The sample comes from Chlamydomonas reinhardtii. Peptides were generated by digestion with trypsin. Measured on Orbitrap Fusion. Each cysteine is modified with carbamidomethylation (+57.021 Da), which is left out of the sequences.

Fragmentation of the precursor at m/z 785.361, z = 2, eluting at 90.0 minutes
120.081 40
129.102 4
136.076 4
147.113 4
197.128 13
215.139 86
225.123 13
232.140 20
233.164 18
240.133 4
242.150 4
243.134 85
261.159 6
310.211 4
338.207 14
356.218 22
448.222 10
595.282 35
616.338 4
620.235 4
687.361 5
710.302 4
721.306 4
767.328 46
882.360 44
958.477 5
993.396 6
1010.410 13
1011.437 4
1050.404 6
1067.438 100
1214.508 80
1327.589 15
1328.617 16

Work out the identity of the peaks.
* 232.140 = y2 +GR
* 595.282 = y5 +FSE
* 710.302 = y6 +D
* 767.328 = y7 +G
* 882.360 = y8 +D
* 1010.410 = y9 +Q
* 1067.438 = y10 +G
* 1214.508 = y11 +F
* 1327.589 = y12 +I
* 243.134 = b2 +EI
* 356.218 = b3 +I
* 993.396 = y9-NH3
* 1050.404 = y10-NH3
* 225.123 = b2-H2O
* 338.207 = b3-H2O
* 215.139 = a2
* 233.164 = internal IF-CO
* 261.159 = internal IF
* 120.081 = F immonium

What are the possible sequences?
EIIFGQDGDFSEGR (99%)

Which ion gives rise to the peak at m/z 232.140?
Identity of m/z 232.140: y2 - the last 2 residues (GR), charge 1+.

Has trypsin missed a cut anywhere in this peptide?
Missed sites: 0.

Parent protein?
methionine--tRNA ligase (CHLRE_12g487100v5, A0A2K3D2C1), residues 416 to 429.

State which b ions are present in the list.
b2 and b3.